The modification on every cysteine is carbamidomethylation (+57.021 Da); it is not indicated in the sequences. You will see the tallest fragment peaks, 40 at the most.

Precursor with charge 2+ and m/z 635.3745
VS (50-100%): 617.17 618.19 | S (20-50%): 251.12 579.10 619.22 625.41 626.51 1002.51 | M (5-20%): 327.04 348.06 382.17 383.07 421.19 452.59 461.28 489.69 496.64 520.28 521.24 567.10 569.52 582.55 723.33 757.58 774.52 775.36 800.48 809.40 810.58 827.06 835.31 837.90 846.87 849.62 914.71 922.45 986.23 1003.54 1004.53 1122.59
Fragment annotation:
b2-NH3	251.12
y3	348.06
b3	383.07
y4	461.28
b5	625.41
p-H2O++	626.51
y7	774.52
b7	809.40
b8	922.45
y9	1002.51
y9 isotope	1003.54
Ranking: {"[Delta:H(2)C(2)]-LKDLEALLNSK": 0.65}

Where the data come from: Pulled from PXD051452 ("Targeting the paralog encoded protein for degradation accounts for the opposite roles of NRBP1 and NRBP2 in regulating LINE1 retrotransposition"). Sample species: Homo sapiens. Protease: trypsin. Fragment m/z values are accurate only to about 0.5.